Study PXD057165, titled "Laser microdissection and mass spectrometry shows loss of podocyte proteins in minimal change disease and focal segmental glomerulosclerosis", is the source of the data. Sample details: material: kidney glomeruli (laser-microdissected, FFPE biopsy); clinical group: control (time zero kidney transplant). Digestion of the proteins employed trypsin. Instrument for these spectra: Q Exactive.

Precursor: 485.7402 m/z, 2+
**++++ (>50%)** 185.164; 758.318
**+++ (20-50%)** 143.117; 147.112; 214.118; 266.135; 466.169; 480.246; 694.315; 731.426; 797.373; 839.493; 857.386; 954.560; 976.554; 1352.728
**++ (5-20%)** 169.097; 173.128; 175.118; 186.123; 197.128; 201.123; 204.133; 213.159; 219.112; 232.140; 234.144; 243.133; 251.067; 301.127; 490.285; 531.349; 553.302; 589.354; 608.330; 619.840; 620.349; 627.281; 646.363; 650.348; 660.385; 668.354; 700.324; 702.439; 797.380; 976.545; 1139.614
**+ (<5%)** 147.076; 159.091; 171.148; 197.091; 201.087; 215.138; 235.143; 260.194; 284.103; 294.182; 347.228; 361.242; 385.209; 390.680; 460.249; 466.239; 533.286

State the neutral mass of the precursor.
(m/z − 1.00728) × 2 = 969.466 Da.

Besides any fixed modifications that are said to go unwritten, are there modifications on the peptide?
Yes. On the peptide: oxidation on M4.

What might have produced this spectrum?
LVMM[Oxidation]FEGK
Match probability: 98%

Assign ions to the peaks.
147.112  y_1
185.164  a_2
186.123  y_2-18
204.133  y_2
213.159  b_2
480.246  y_4
627.281  y_5
694.315  y_6-64
758.318  y_6
857.386  y_7

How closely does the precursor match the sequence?
The calculated m/z equals 485.7405; accordingly, the error equals -0.5 ppm.

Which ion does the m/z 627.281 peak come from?
What appears at m/z 627.281 is y_5, namely the last 5 residues (MFEGK), charge 1+.

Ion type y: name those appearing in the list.
y1, y2, y4, y5, y6 and y7.

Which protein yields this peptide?
Allograft inflammatory factor 1-like (AIF1L, Q9BQI0), residues 122 to 129.